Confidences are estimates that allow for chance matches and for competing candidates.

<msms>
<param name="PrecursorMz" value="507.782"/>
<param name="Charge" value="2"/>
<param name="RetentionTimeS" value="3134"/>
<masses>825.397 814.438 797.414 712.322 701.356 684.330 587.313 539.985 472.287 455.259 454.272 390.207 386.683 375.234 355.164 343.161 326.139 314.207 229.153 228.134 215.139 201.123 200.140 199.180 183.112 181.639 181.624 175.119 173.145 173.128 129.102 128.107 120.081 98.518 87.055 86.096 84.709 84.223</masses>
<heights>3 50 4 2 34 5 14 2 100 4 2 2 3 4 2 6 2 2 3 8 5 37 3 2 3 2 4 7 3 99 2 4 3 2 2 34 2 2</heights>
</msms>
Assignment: LSLNDPVTR
Estimated probability: 99%
Mods: none
Molecular formula: C43H75N13O15
Intensity explained: 89%
Cleavages seen: 6 of 8
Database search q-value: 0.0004
From protein: Uncharacterized protein (AXX17_ATUG03410, A0A178U5S5)
Protein positions: 2440-2448
Protein's organism: Arabidopsis thaliana
Measured neutral mass: 1013.549 Da
Peak assignments:
ion	m/z
L/I immonium	86.10
N immonium	87.06
a2	173.13
y1	175.12
b2-18	183.11
b2	201.12
y4-17(2+)	228.13
b3	314.21
internal-LND	343.16
y3	375.23
y4-18	454.27
y4-17	455.26
y4	472.29
y5	587.31
y6-17	684.33
y6	701.36
y7-17	797.41
y7	814.44

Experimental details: The sample was obtained from Arabidopsis thaliana. Conditions of this sample: genotype: DCS1 overexpression (YFP tag); treatment: immunoprecipitation bait DCS1 (YFP tag). Enzymatic digestion was performed using trypsin. Recorded with HCD fragmentation (instrument: Orbitrap Fusion).